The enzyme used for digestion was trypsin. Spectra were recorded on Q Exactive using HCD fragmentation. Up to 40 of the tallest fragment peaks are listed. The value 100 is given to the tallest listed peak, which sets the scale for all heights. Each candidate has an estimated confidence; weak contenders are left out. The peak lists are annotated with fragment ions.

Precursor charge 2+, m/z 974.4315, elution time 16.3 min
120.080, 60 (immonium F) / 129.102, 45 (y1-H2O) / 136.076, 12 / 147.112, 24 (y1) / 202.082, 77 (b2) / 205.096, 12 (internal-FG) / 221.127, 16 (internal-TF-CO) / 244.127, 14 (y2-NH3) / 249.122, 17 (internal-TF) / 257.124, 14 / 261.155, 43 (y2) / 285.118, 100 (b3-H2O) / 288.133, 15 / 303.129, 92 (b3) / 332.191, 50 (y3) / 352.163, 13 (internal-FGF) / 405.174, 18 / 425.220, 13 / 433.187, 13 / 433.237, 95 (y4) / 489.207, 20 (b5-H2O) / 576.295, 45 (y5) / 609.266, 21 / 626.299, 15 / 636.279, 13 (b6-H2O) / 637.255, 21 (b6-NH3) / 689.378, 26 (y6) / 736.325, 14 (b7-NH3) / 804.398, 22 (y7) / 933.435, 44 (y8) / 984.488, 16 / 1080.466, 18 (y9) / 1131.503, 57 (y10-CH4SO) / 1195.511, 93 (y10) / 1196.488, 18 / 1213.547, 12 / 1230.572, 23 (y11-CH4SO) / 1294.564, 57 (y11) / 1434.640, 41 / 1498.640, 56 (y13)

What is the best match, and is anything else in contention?
SNTFGFVDM[Oxidation]EDLE[Methyl]TANK
Match probability: 0.90
Alternative assignments: none found

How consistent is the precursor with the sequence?
Calculation gives m/z 974.4357, hence an error of -4.3 ppm.

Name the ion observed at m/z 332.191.
The peak at m/z 332.191 is assigned to y3, which represents the last 3 residues (ANK), charge 1+.

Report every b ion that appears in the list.
b2 and b3.